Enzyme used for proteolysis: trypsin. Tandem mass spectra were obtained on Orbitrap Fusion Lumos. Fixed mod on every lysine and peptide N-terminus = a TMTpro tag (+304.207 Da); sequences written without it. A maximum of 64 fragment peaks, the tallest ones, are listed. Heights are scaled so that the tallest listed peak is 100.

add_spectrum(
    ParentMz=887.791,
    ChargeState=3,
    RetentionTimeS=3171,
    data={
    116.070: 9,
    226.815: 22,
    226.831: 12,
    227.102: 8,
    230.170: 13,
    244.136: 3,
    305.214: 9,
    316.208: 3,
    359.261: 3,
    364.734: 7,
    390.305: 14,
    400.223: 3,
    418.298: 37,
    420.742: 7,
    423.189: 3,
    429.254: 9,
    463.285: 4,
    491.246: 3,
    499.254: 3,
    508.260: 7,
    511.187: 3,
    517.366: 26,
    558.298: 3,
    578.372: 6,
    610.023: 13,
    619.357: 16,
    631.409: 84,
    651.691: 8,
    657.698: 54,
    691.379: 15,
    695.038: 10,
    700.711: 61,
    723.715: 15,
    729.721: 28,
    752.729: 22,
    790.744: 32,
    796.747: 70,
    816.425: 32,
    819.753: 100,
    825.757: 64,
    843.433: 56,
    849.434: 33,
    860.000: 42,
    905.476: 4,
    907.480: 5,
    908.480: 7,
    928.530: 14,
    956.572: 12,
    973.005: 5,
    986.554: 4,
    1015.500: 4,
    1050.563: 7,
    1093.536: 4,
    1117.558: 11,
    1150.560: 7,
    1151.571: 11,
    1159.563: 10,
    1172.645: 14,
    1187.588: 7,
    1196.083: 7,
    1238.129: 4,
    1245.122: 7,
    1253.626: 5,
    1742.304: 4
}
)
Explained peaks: y(1) (116.070) | whole tag (305.214) | a(1) (390.305) | b(1) (418.298) | b(2) (517.366) | b(3) (631.409) | b(10)++ (860.000) | b(11)++ (928.530) | b(6) (956.572) | b(13)++ (1050.563) | b(8) (1172.645) | b(17)++ (1238.129)
Possible identities: {"IVNPEVTDKNHDESSNSAP": "secure"}
Formula: C100[13C]14H183N27[15N]4O41
Monoisotopic mass: 2660.3539 Da
Explained intensity: 24%
Backbone bonds with an ion: 10 of 18
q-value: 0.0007
Order not fixed by the main ion series: P4-V6, T7-D8, K9-N10, D12-E13, S14-S17